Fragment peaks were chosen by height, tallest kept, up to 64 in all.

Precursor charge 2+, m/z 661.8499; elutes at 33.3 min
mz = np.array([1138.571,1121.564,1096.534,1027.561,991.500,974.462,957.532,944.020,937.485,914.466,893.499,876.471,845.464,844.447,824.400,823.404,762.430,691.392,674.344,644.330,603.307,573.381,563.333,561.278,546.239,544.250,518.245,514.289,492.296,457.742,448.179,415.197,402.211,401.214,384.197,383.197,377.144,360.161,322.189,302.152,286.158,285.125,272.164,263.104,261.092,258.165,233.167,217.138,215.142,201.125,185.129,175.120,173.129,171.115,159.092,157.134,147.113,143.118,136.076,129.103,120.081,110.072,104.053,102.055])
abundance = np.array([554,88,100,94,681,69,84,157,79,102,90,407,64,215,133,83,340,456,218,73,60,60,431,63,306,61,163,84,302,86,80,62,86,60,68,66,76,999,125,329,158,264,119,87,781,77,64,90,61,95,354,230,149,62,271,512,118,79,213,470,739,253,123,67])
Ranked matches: {"ALFDNAQAGIFR": "99%"}
Modifications: none
Formula: C60H91N17O17
Calculated monoisotopic mass: 1321.6779 Da
Mass error: +5.6 ppm
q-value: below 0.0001
Protein match: GAF domain/sensory box/EAL domain protein (DVU_3068, Q726N8)
Location: 410-421
Observed mass: 1321.685 Da
Marked peaks:
175.120,y1
322.189,y2
492.296,y4
563.333,y5
691.392,y6
762.430,y7
876.471,y8
991.500,y9
1138.571,y10
185.129,b2
561.278,y10-NH3^2+
157.134,a2
143.118,internal GI-CO
171.115,internal GI
263.104,internal FD
120.081,immonium F

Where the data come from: Species in the dataset: Nitratidesulfovibrio vulgaris str. Hildenborough and Methanococcus maripaludis S2. Recorded for this sample: material: whole cells; medium: CCMA medium, anaerobic, 37 °C; time: stationary phase. The protease used was trypsin. How were the spectra acquired? On Orbitrap Exploris 480, using HCD.